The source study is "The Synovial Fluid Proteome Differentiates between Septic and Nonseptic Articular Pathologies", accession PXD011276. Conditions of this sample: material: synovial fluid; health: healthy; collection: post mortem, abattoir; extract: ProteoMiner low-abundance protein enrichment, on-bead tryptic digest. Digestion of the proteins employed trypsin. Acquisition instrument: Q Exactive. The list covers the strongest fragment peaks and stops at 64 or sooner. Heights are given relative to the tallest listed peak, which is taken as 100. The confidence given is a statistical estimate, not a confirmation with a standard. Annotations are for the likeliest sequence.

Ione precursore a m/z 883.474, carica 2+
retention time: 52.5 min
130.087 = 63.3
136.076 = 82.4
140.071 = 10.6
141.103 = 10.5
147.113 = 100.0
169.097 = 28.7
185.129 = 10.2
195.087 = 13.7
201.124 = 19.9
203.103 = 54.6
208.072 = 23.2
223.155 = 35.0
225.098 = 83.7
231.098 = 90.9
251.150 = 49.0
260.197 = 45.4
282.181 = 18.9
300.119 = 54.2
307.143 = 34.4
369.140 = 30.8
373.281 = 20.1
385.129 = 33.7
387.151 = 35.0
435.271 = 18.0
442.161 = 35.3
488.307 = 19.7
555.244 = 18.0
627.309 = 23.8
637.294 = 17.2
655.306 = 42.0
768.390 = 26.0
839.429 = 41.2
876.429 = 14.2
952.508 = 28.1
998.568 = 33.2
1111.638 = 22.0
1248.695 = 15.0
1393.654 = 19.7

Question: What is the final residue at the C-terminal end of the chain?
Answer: Lysine (K)

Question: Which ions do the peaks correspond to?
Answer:
* 147.113 = y1 +K
* 260.197 = y2 +I
* 373.281 = y3 +L
* 488.307 = y4 +D
* 998.568 = y8
* 1111.638 = y9 +L
* 1248.695 = y10 +H
* 231.098 = b2 +TE
* 655.306 = b6
* 768.390 = b7 +L
* 839.429 = b8 +A
* 952.508 = b9 +L
* 1393.654 = b12 +YYD
* 130.087 = y1-17
* 300.119 = b3-18
* 387.151 = b4-18
* 637.294 = b6-18
* 203.103 = a2
* 627.309 = a6
* 185.129 = internal-LA
* 201.124 = internal-SI
* 223.155 = internal-IH-28
* 251.150 = internal-IH
* 435.271 = internal-IHLA
* 442.161 = internal-YYD
* 555.244 = internal-LYYD
* 136.076 = immonium Y

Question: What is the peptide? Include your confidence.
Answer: TESSIHLALYYDLIK (prob. 0.99)